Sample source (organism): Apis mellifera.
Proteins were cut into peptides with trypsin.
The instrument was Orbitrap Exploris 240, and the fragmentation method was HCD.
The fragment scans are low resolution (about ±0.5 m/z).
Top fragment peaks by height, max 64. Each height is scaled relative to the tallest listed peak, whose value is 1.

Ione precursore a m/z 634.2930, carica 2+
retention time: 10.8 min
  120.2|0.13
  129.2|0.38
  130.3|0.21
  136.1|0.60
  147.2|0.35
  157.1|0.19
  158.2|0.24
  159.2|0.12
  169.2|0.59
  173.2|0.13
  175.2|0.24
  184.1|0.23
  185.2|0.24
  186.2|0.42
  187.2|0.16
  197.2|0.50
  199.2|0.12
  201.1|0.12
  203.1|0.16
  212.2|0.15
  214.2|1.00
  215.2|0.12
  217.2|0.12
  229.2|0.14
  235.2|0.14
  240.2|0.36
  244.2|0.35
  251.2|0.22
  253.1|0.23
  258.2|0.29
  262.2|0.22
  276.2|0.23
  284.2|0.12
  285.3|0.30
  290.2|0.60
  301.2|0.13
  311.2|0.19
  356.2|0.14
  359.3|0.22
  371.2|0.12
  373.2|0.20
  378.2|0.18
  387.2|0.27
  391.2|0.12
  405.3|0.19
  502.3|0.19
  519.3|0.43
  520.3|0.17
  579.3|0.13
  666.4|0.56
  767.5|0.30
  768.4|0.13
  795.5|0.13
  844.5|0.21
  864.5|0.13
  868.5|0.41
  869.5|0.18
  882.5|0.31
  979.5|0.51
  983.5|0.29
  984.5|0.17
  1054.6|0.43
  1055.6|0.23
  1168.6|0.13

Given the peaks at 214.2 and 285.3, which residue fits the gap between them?
The gap comes to 71.1. The residue that fits is alanine (A), residue mass 71.0.

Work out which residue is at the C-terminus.
Lysine (K)

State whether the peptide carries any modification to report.
No reportable modification.

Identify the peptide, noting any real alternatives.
{"VNADTTFNEEK": "almost certain, 99%"}

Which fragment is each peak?
214.2 → b2
666.4 → y5
197.2 → b2-17
1054.6 → y9
519.3 → y4
186.2 → a2
868.5 → y7
129.2 → y1-18
147.2 → y1
767.5 → y6
285.3 → b3
983.5 → y8
258.2 → y2-18
387.2 → y3-18
1055.6 → y9 13C
276.2 → y2
502.3 → y4-17
405.3 → y3
869.5 → y7 13C
984.5 → y8 13C
520.3 → y4 13C
768.4 → y6 13C
120.2 → Imm-F
1168.6 → y10

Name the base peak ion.
The identity of the m/z 214.2 peak is b2: the first 2 residues (VN), charge 1+.

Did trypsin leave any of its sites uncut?
None present.

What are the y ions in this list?
y1, y2, y3, y4, y5, y6, y7, y8, y9 and y10.

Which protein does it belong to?
OBP13 (Obp13, A0A7M6UMJ2), residues 73 to 83.